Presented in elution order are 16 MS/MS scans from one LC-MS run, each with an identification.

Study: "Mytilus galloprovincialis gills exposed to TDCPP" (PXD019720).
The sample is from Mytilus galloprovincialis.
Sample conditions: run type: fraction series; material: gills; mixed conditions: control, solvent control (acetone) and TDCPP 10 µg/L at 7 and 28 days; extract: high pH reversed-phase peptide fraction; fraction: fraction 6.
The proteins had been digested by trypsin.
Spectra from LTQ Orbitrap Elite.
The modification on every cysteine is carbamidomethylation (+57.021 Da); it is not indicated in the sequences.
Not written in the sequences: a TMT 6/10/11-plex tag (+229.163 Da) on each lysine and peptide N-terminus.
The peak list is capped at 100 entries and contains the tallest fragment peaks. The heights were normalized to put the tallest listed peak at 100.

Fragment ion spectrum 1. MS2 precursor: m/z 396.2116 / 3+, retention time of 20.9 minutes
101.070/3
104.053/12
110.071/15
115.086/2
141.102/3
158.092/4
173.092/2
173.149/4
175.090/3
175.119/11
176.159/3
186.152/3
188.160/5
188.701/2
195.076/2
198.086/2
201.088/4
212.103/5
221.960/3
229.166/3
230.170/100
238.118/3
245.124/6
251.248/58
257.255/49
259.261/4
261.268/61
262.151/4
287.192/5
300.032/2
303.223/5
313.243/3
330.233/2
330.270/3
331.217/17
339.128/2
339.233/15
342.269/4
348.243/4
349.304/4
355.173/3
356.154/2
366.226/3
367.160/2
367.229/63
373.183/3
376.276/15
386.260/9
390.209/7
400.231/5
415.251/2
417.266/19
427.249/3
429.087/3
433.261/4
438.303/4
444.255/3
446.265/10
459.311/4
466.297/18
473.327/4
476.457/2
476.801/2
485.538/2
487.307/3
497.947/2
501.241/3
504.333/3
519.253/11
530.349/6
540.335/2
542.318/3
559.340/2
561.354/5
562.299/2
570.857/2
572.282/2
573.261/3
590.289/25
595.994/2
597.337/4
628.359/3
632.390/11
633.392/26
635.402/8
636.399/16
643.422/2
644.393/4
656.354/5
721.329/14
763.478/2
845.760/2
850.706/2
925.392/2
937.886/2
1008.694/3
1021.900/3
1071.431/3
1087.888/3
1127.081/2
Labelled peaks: {"y1": 175.119, "y2": 262.151, "y3": 390.209, "y4": 519.253, "y5": 590.289, "y6": 721.329, "b1": 367.229, "b2": 466.297, "b3": 597.337, "y1-17": 158.092, "y2-17": 245.124, "y3-17": 373.183, "y4-18": 501.241, "y5-18": 572.282, "y5-17": 573.261, "a1": 339.233, "a2": 438.303, "imm Q": 101.070, "imm M": 104.053, "imm H": 110.071, "tag ion": 230.170}
Shortlist:
1) HVMAEQSR 0.99

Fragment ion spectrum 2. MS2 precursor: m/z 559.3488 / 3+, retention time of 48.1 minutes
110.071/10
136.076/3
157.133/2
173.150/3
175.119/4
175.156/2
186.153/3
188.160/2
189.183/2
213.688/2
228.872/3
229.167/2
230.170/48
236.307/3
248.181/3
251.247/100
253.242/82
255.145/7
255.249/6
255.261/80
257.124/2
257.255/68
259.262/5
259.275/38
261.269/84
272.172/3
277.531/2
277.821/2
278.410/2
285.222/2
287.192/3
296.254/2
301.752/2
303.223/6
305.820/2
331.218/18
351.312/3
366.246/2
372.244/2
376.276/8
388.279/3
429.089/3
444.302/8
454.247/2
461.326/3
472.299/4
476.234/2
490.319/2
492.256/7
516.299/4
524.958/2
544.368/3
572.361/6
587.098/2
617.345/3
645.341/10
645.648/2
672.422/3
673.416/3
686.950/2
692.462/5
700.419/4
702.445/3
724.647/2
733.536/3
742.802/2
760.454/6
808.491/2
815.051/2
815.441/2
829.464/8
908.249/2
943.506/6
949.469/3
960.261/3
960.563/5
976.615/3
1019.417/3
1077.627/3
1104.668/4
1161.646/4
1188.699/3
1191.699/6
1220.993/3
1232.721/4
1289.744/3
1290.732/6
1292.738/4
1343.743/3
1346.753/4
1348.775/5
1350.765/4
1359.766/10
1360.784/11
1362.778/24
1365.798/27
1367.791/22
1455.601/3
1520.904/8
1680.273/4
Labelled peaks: {"y1": 376.276, "y2": 733.536, "y4": 976.615, "y5": 1104.668, "y7^2": 673.416, "b1": 331.218, "b2": 444.302, "b3": 572.361, "b4": 700.419, "b5": 829.464, "b6": 943.506, "a1": 303.223, "a3": 544.368, "a4": 672.422, "tag ion": 230.170}
Shortlist:
1) TIQQENKK 0.90

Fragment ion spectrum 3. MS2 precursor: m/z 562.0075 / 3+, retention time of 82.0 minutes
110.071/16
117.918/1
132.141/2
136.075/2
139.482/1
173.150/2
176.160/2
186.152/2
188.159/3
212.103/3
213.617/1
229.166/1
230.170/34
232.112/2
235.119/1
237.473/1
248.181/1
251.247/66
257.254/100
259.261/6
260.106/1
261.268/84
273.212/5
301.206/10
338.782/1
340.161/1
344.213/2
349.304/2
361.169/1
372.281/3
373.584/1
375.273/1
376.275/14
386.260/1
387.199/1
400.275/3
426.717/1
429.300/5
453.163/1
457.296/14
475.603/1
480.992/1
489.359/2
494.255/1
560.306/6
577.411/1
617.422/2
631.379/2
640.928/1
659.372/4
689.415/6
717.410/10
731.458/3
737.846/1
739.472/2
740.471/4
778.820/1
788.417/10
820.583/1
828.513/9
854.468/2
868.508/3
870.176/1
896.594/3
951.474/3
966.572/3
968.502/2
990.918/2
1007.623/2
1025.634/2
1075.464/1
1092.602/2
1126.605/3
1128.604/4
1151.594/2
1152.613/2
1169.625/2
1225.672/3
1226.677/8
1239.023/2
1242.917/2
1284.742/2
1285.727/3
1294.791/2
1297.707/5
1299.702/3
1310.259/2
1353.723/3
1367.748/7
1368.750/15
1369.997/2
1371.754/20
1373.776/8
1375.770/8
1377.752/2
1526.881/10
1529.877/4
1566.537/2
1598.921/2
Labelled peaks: {"y1": 376.275, "y3": 896.594, "y4": 1025.634, "y6": 1284.742, "b1": 301.206, "b2": 400.275, "b3": 560.306, "b4": 659.372, "b5": 788.417, "b6": 951.474, "y4-18": 1007.623, "a1": 273.212, "a2": 372.281, "a4": 631.379, "imm Y": 136.075, "tag ion": 230.170}
Shortlist:
1) AVCVEYKK 0.90
Probably mixed in: GGIPYHPNQIK (3+), giving b2 344.213, b3 457.296, y2 489.359, b5 717.410, y4 731.458, y5 828.513, b6 854.468

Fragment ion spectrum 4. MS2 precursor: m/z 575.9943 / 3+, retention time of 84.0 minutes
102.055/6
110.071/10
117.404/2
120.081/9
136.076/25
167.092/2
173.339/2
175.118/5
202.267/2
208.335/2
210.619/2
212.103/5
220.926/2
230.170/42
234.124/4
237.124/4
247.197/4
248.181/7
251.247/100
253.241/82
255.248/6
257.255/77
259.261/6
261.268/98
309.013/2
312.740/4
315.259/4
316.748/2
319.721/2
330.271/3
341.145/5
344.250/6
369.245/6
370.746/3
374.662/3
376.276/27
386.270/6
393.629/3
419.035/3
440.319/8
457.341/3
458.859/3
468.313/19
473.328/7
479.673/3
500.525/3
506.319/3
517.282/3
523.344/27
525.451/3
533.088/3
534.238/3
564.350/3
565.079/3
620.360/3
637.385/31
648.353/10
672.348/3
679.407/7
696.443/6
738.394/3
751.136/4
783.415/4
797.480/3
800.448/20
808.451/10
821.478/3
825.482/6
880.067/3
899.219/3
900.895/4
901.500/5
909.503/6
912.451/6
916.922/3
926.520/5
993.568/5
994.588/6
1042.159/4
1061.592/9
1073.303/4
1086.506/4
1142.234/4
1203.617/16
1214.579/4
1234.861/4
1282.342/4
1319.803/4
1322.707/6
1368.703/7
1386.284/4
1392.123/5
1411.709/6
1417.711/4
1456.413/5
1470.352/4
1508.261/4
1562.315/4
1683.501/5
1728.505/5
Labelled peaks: {"y1": 376.276, "y2": 523.344, "y3": 637.385, "y4": 800.448, "y5": 901.500, "b1": 386.270, "b4": 696.443, "b5": 825.482, "b6": 926.520, "b8": 1203.617, "y2-17": 506.319, "y3-17": 620.360, "y4-17": 783.415, "y9-18": 1322.707, "b2-17": 468.313, "b4-17": 679.407, "b5-17": 808.451, "b6-17": 909.503, "a2": 457.341, "a5": 797.480, "internal-PNE": 341.145, "imm E": 102.055, "imm F": 120.081, "imm Y": 136.076, "tag ion": 230.170}
Shortlist:
1) RVPNETYNFK 0.99

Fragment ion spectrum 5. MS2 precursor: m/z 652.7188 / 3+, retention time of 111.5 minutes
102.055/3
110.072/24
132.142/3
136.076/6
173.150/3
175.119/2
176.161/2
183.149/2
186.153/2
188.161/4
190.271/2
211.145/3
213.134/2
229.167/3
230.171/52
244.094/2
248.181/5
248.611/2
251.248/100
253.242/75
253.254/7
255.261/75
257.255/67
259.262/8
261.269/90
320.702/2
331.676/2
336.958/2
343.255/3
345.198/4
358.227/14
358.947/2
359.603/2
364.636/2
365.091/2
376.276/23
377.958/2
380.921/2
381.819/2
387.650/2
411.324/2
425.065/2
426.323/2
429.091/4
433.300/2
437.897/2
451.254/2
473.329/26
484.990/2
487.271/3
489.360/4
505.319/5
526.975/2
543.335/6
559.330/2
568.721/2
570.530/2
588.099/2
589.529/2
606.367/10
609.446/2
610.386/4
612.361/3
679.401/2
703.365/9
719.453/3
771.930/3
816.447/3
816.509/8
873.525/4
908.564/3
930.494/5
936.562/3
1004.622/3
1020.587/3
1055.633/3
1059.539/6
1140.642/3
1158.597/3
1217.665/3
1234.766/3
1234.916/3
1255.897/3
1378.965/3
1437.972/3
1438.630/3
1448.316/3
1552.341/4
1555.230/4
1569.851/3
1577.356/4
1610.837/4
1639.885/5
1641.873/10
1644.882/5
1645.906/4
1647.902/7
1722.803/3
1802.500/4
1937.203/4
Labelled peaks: {"y1": 376.276, "y2": 505.319, "y3": 606.367, "y4": 719.453, "y5": 816.509, "y6": 873.525, "y7": 1020.587, "b4": 936.562, "b6": 1140.642, "a4": 908.564, "imm E": 102.055, "imm Y": 136.076, "tag ion": 230.171}
Shortlist:
1) GKYEFGPITEK 0.90

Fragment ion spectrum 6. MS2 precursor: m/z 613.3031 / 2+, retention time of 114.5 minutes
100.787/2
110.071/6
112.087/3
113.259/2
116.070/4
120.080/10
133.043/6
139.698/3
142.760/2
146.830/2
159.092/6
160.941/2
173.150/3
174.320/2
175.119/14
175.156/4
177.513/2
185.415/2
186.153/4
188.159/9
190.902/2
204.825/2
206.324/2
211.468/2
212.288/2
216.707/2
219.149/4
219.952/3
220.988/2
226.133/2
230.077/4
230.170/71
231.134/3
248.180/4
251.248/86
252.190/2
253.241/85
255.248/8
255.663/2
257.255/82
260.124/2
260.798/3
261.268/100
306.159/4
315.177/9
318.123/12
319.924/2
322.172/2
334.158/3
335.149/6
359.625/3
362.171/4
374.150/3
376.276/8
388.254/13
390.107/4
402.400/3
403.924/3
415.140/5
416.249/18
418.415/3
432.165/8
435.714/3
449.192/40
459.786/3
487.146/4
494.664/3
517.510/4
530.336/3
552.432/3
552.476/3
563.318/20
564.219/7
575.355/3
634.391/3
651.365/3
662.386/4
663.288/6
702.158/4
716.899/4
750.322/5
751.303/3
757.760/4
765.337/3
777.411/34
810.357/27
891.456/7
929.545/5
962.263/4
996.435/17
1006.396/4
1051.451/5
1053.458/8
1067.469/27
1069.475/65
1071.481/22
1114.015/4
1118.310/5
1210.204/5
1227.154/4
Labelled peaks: {"y1": 175.119, "y2": 335.149, "y3": 449.192, "y4": 564.219, "y5": 663.288, "y6": 810.357, "b1": 416.249, "b2": 563.318, "b3": 662.386, "b4": 777.411, "b5": 891.456, "y2-17": 318.123, "y3-17": 432.165, "a1": 388.254, "a3": 634.391, "internal-FVD": 362.171, "internal-DNC": 390.107, "imm R-17": 112.087, "imm F": 120.080, "imm C(cam)": 133.043, "imm W": 159.092, "tag ion": 230.170}
Shortlist:
1) WFVDNCR 0.99

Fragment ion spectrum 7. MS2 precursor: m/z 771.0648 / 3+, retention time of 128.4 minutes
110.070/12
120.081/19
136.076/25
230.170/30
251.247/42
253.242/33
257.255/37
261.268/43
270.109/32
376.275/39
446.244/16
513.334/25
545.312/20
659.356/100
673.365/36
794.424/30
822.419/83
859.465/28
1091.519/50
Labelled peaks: {"y1": 376.275, "y2": 513.334, "y3": 673.365, "y5": 859.465, "b2": 446.244, "b3": 545.312, "b4": 659.356, "b5": 822.419, "b8": 1091.519, "a5": 794.424, "internal-PGD": 270.109, "imm H": 110.070, "imm F": 120.081, "imm Y": 136.076, "tag ion": 230.170}
Shortlist:
1) ESVNYPGDFTLSVCHK 0.99

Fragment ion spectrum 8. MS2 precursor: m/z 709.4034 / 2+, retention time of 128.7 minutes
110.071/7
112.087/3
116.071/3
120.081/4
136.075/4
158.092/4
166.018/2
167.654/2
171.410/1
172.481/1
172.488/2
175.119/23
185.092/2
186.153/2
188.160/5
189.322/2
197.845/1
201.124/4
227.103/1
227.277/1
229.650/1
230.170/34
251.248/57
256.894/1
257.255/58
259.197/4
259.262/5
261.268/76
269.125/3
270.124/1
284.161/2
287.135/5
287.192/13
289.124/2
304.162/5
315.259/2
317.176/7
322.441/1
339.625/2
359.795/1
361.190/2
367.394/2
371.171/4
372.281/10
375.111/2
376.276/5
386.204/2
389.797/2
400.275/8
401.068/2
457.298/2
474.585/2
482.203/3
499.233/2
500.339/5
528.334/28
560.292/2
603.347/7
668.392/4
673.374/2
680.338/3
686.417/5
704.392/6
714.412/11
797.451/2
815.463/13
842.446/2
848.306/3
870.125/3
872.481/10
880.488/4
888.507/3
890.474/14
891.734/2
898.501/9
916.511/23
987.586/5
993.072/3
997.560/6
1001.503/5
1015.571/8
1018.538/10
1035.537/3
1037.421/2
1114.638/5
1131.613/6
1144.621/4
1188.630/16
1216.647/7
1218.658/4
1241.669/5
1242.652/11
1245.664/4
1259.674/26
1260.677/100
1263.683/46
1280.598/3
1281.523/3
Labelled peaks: {"y1": 175.119, "y2": 304.162, "y5": 603.347, "y6": 704.392, "y7": 890.474, "y8": 1018.538, "y9": 1131.613, "b1": 287.192, "b2": 400.275, "b3": 528.334, "b4": 714.412, "b5": 815.463, "b6": 916.511, "b7": 1015.571, "b8": 1114.638, "y1-17": 158.092, "y2-17": 287.135, "y3-17": 386.204, "y8-17": 1001.503, "b5-18": 797.451, "b6-18": 898.501, "b7-18": 997.560, "a1": 259.197, "a2": 372.281, "a3": 500.339, "a4": 686.417, "a7": 987.586, "imm R-17": 112.087, "tag ion": 230.170}
Shortlist:
1) GLQWTTVVER 0.99

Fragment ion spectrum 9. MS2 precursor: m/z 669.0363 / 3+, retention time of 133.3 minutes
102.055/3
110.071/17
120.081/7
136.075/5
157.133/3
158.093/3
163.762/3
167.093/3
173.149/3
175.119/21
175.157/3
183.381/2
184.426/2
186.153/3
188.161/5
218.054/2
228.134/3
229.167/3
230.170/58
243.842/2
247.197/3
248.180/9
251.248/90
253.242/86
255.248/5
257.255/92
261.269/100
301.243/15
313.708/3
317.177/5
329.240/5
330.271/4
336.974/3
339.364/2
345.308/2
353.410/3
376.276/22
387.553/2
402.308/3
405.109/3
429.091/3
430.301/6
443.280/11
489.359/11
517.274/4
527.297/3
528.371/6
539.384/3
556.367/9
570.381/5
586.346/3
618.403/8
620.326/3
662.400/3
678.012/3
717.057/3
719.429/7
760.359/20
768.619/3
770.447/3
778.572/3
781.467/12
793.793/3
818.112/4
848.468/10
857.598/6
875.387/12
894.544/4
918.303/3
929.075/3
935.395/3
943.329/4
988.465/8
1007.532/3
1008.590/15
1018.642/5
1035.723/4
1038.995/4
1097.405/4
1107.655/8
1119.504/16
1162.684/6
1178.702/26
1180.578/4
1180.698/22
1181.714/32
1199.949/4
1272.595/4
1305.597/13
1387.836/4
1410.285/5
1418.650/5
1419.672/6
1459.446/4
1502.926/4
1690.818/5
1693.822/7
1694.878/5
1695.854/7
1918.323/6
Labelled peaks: {"y1": 175.119, "y4": 517.274, "y6": 760.359, "y7": 875.387, "y8": 988.465, "y9": 1119.504, "y10": 1305.597, "y11": 1418.650, "y1-17": 158.093, "imm E": 102.055, "tag ion": 230.170}
Shortlist:
1) KIWMLDNENLDR 0.90

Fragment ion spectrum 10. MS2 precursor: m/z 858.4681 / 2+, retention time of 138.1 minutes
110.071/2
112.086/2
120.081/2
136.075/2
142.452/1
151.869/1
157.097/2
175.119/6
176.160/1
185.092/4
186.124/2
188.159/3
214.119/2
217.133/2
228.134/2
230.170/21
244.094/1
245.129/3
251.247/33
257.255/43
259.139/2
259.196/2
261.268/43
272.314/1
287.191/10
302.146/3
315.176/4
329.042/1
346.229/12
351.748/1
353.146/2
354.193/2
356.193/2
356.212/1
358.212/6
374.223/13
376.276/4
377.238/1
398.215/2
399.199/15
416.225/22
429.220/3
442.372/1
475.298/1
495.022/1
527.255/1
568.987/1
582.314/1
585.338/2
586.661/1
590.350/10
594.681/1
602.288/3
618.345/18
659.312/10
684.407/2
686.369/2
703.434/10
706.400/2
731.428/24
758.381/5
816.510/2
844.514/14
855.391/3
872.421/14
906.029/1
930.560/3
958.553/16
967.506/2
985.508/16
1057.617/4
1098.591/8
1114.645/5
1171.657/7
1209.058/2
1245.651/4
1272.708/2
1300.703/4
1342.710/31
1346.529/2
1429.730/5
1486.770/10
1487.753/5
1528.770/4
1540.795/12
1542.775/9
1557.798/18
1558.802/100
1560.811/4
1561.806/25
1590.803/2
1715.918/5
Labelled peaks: {"y1": 175.119, "y4": 416.225, "y6": 602.288, "y7": 659.312, "y8": 758.381, "y9": 872.421, "y10": 985.508, "y11": 1098.591, "y12": 1245.651, "y13": 1342.710, "y14": 1429.730, "b1": 287.191, "b2": 374.223, "b4": 618.345, "b5": 731.428, "b6": 844.514, "b7": 958.553, "b8": 1057.617, "b9": 1114.645, "b10": 1171.657, "b11": 1300.703, "y3-17": 302.146, "y4-18": 398.215, "y4-17": 399.199, "y5-18": 527.255, "y9-17": 855.391, "b2-18": 356.212, "a1": 259.196, "a2": 346.229, "a4": 590.350, "a5": 703.434, "a7": 930.560, "a11": 1272.708, "prec": 1715.918, "internal-VGG": 214.119, "internal-GGE": 244.094, "internal-PFL": 358.212, "internal-PFLLN": 585.338, "internal-PFLLNV": 684.407, "imm R-17": 112.086, "imm F": 120.081, "tag ion": 230.170}
Shortlist:
1) GSPFLLNVGGEPSGR 0.99

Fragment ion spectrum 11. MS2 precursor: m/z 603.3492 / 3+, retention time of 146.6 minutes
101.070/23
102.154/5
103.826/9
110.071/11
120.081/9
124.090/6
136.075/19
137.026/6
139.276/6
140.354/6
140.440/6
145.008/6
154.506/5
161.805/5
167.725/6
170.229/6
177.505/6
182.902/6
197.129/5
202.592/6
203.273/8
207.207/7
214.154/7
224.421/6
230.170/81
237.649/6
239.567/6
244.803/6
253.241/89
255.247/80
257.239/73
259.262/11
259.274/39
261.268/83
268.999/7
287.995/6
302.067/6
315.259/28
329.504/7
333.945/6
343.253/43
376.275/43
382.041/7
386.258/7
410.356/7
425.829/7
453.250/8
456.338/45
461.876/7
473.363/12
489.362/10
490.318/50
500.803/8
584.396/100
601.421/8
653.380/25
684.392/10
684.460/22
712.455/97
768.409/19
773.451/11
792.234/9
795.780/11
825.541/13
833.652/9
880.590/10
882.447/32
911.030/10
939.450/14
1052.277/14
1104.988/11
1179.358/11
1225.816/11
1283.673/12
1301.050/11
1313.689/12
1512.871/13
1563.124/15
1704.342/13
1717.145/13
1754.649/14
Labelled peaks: {"y1": 376.275, "y2": 490.318, "y3": 653.380, "y4": 768.409, "y5": 882.447, "b1": 343.253, "b2": 456.338, "b3": 584.396, "b4": 712.455, "b5": 825.541, "a1": 315.259, "a4": 684.460, "imm Q": 101.070, "imm Y": 136.075, "tag ion": 230.170}
Shortlist:
1) ILQQLTNDYNK 0.99

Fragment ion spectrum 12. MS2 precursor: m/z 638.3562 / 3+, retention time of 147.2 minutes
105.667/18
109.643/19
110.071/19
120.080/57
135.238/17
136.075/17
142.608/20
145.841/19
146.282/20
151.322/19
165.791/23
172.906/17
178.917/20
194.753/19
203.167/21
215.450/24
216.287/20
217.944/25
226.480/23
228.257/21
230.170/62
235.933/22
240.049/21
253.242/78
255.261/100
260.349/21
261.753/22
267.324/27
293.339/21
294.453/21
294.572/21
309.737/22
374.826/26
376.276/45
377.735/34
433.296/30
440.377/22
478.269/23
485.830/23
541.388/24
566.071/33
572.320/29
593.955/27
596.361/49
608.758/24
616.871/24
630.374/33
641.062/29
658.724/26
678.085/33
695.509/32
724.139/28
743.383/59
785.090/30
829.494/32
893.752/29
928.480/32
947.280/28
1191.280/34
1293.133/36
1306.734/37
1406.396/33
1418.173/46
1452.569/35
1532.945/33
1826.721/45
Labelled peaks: {"y1": 376.276, "y2": 433.296, "y3": 596.361, "b3": 572.320, "b5": 743.383, "imm F": 120.080, "imm Y": 136.075, "tag ion": 230.170}
Shortlist:
1) DLNNGINVTFYGK 0.90

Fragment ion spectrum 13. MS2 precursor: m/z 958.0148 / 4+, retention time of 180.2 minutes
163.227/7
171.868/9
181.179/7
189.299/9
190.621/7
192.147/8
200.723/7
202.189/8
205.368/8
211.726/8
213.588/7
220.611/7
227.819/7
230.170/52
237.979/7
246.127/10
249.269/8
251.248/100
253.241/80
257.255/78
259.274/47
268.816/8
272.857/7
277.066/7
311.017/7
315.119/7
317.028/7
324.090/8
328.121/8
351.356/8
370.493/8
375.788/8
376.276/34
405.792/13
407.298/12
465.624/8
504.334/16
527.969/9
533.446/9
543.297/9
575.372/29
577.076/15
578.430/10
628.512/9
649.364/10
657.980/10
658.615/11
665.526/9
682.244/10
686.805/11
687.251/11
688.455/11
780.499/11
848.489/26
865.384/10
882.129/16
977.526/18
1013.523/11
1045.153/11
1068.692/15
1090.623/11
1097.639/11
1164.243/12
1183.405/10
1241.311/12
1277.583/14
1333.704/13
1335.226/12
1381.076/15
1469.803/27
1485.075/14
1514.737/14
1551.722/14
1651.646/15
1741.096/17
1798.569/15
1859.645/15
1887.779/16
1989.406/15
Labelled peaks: {"y1": 376.276, "y2": 504.334, "y3": 575.372, "y4": 688.455, "y5": 848.489, "y6": 977.526, "y7": 1090.623, "y9": 1333.704, "b5": 1097.639, "tag ion": 230.170}
Shortlist:
1) FFTKDELEPCKDAINDQLECLAQK 0.90

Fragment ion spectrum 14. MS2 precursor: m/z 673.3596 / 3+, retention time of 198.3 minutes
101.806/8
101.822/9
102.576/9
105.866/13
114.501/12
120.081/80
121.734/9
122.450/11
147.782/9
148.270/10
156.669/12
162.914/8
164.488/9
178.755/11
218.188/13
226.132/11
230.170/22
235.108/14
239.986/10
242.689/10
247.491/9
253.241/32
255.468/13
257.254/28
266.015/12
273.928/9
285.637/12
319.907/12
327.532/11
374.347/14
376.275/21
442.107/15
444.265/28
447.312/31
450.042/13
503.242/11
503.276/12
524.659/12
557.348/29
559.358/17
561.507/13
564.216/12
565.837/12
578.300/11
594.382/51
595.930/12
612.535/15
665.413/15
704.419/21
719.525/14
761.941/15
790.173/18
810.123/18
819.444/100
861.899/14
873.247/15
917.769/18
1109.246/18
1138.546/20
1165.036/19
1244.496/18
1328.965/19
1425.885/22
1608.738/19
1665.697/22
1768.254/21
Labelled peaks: {"y1": 376.275, "y2": 447.312, "y3": 594.382, "y4": 665.413, "b2": 444.265, "b3": 557.348, "b4": 704.419, "b5": 819.444, "imm F": 120.081, "tag ion": 230.170}
Shortlist:
1) VDLFDFDGNTAFAK 0.99

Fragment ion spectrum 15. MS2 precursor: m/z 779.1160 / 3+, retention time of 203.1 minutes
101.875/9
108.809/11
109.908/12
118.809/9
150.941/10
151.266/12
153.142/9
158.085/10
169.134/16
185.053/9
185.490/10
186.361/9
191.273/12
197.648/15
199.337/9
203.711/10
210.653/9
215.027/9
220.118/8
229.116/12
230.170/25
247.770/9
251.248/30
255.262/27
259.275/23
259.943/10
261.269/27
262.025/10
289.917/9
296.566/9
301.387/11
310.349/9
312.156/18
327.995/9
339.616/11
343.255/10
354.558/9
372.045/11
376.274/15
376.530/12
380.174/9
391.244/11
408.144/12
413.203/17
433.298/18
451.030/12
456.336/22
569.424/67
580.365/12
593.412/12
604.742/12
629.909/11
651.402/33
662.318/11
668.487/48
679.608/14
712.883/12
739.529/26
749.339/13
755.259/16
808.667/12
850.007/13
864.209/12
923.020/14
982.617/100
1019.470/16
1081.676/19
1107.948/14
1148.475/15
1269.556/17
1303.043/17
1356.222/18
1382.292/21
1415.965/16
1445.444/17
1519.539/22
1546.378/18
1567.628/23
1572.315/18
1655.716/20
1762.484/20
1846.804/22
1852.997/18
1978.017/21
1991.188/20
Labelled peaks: {"y1": 376.274, "y2": 433.298, "y3": 580.365, "y4": 651.402, "b1": 343.255, "b2": 456.336, "b3": 569.424, "b4": 668.487, "b5": 739.529, "b7": 982.617, "b8": 1081.676, "internal-DVP": 312.156, "tag ion": 230.170}
Shortlist:
1) LILVAQDVPVDEYAFGK 0.99

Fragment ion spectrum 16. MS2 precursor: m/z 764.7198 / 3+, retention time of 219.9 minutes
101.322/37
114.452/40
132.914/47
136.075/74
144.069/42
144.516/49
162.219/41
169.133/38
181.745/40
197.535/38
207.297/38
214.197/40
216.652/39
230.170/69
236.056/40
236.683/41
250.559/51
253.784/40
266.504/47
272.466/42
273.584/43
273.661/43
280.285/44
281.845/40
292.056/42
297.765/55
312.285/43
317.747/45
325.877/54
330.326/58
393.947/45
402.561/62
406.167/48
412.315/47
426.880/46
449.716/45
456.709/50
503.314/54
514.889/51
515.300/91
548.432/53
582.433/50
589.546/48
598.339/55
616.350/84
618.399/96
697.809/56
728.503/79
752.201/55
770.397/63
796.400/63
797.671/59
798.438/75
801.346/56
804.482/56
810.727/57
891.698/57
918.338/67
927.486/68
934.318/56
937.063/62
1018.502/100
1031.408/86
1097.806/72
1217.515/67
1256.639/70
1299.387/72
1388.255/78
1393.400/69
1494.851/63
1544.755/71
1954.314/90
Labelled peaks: {"y3": 618.399, "y4": 804.482, "b3": 515.300, "b4": 616.350, "b7": 1018.502, "b4-18": 598.339, "imm Y": 136.075, "tag ion": 230.170}
Shortlist:
1) DAVTLCEYFCWLEK 0.90